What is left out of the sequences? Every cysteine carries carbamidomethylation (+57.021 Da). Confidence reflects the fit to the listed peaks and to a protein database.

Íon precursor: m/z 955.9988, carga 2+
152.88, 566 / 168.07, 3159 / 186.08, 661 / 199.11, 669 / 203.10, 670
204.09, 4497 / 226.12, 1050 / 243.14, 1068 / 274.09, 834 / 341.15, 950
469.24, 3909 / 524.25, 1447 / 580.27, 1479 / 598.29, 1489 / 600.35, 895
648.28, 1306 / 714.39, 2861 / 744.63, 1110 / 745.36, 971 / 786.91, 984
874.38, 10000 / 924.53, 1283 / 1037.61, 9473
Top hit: KGPAFVNPLIPENKEEE (0.90)
Mods: none
Chemical formula: C86H135N21O28
Precursor error: +2.4 ppm
Cleavages seen: 5 of 16
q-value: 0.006
From protein: Acyl-coenzyme A thioesterase 9, mitochondrial (Acot9, Q9R0X4)
Order not shown by the fragments: K1-V6, P8-L9, P11-E12, N13-E17
Annotation: 226.12 internal GPA; 243.14 internal NK; 341.15 internal PEN; 469.24 internal PENK; 598.29 internal PENKE; 600.35 b6; 648.28 y5; 714.39 b7; 874.38 y7; 924.53 b9; 1037.61 b10

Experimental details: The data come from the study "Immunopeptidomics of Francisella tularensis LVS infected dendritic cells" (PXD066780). Was there a digestion step? No, the peptides were measured without protease treatment. The peptides were measured on Q Exactive.